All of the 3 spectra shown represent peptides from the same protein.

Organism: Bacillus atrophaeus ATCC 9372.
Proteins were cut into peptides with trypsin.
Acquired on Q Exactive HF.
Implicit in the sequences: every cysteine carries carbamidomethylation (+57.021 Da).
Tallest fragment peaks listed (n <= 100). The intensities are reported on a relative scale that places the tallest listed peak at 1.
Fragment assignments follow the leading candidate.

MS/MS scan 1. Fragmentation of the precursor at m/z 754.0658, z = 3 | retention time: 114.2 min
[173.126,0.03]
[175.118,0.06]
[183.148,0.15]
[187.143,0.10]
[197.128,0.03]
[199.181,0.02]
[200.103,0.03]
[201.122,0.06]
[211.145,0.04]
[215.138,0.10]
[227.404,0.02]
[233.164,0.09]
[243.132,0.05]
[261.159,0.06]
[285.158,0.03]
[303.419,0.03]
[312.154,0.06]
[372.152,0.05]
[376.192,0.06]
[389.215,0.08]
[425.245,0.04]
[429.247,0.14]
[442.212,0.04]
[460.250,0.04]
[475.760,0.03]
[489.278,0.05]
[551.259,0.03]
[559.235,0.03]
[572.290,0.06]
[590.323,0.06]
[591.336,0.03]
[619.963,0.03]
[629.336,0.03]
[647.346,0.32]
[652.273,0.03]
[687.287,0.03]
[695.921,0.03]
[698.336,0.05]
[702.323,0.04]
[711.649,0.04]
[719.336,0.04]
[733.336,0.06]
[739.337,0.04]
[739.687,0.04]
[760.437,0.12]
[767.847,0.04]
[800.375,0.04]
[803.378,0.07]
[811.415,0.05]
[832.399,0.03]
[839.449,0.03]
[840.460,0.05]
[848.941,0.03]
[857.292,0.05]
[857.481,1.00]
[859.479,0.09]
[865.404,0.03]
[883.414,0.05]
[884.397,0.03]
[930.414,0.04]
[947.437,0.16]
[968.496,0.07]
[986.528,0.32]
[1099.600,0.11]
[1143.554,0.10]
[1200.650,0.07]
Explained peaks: 173.126 internal SI-CO, 175.118 y1, 183.148 internal PI-CO, 187.143 internal IT-CO, 197.128 internal IT-H2O, 200.103 internal QA, 201.122 internal SI, 211.145 internal PI, 215.138 internal IT, 233.164 a2, 243.132 internal IE, 261.159 b2, 372.152 internal QAGD, 376.192 y3, 389.215 b3, 429.247 y8++, 460.250 b4, 489.278 y4, 590.323 y5, 629.336 y6-H2O, 647.346 y6, 702.323 b7-NH3, 719.336 b7, 760.437 y7, 840.460 y8-NH3, 857.481 y8, 930.414 b9-NH3, 947.437 b9, 986.528 y9, 1099.600 y10, 1143.554 b11-H2O, 1200.650 y11
Best match: FLQAGDSIDITIEPIGTLSNR, 0.99

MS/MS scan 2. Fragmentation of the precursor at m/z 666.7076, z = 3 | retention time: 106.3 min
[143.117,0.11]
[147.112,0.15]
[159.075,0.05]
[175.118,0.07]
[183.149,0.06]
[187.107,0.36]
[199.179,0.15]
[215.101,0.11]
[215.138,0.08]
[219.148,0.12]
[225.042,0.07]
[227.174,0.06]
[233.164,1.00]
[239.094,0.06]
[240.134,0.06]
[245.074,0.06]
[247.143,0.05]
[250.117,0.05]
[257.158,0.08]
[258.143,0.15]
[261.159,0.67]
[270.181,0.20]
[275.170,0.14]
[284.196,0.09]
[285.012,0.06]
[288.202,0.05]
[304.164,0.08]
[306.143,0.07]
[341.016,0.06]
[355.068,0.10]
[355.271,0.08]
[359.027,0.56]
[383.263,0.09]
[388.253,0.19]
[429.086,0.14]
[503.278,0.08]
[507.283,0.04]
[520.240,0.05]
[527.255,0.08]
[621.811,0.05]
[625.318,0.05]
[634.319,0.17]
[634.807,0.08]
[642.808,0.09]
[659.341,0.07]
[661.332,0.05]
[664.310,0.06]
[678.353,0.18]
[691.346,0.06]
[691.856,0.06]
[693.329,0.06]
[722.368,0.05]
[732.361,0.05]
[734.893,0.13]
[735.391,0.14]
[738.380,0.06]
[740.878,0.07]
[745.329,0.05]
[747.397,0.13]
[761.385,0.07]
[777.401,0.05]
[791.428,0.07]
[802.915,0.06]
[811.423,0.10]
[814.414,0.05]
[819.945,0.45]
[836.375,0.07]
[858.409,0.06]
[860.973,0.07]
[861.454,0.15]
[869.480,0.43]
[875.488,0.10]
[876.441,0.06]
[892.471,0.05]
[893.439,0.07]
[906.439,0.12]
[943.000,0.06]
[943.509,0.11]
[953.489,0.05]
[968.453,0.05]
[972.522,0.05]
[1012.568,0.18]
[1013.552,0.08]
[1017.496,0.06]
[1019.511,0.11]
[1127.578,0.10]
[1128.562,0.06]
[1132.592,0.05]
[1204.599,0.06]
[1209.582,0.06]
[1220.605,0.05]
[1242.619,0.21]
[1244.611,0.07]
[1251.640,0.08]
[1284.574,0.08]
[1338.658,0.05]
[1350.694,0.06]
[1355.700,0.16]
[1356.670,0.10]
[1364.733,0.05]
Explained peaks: 147.112 y1, 199.179 internal LI-CO, 219.148 internal FV-CO, 227.174 internal LI, 233.164 a2, 247.143 internal FV, 257.158 y2-H2O, 258.143 y2-NH3, 261.159 b2, 270.181 internal VGL, 275.170 y2, 284.196 internal GLI, 304.164 internal FVG, 383.263 internal VGLI, 388.253 y3, 503.278 y4, 621.811 y10++, 634.319 y5, 678.353 y11++, 734.893 y12++, 735.391 y12++ iso1, 747.397 y6, 791.428 y13++, 811.423 y14-NH3++, 819.945 y14++, 860.973 y15-NH3++, 869.480 y15++, 875.488 y7, 943.000 y16++, 943.509 y16++ iso1, 1012.568 y8, 1127.578 y9, 1242.619 y10, 1338.658 y11-NH3, 1355.700 y11
Best match: IFVGLIIDDHKIMDLQK, 0.99

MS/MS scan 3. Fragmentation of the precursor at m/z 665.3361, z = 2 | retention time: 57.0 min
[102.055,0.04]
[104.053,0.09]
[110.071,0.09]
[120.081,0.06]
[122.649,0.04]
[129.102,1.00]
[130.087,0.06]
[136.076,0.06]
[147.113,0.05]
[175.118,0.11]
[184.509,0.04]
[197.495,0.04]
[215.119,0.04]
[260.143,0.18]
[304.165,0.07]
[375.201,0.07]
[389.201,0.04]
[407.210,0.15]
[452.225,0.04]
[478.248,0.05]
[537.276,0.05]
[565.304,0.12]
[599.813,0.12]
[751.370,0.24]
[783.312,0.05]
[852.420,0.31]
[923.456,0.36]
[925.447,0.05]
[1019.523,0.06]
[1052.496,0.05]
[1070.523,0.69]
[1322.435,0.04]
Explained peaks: 102.055 E immonium, 104.053 M immonium, 120.081 F immonium, 136.076 Y immonium, 175.118 y1, 260.143 b2, 389.201 b3-H2O, 407.210 b3, 452.225 y3, 478.248 b4, 565.304 y4, 599.813 y10++, 751.370 y6, 852.420 y7, 923.456 y8, 1070.523 y9
Best match: MKFATGELYNR, 0.99

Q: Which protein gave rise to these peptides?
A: Catabolic enzyme (BATR1942_02990, A0ABM5LUX2).

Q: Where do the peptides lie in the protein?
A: MKFATGELYNR (1-11), IFVGLIIDDHKIMDLQK (12-28), FLQAGDSIDITIEPIGTLSNR (279-299).

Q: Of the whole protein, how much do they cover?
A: Together they cover 49 out of 301 residues (16%).